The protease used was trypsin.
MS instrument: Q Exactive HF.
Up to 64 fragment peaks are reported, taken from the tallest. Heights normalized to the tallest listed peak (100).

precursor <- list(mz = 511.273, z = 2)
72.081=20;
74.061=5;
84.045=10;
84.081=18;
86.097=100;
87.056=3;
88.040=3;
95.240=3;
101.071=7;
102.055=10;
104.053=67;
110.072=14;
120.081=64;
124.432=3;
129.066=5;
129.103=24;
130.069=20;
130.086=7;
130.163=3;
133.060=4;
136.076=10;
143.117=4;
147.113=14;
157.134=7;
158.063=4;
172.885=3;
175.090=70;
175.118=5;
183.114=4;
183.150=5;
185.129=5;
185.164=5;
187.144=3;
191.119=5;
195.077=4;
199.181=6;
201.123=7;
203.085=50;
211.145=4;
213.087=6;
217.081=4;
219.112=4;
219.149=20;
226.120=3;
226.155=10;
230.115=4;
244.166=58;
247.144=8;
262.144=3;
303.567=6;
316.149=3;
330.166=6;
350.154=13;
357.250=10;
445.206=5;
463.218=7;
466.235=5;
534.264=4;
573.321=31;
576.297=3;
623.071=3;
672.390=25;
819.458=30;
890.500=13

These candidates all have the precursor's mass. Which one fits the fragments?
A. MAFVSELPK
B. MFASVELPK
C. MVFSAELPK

Answer: A (MAFVSELPK).

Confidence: 99%
Matched peaks:
72.081  immonium V
84.045  immonium E-H2O
84.081  immonium K-NH3
86.097  immonium L/I
102.055  immonium E
104.053  immonium M
120.081  immonium F
129.103  y(1)-H2O+
130.086  y(1)-NH3+
147.113  y(1)+
175.090  a(2)+
183.150  internal LP-CO
191.119  internal AF-CO
203.085  b(2)+
211.145  internal LP
217.081  internal SE
219.112  internal AF
219.149  internal FV-CO
226.155  y(2)-H2O+
244.166  y(2)+
247.144  internal FV
316.149  internal VSE
330.166  internal SEL
350.154  b(3)+
357.250  y(3)+
463.218  internal FVSE
573.321  y(5)+
672.390  y(6)+
819.458  y(7)+
890.500  y(8)+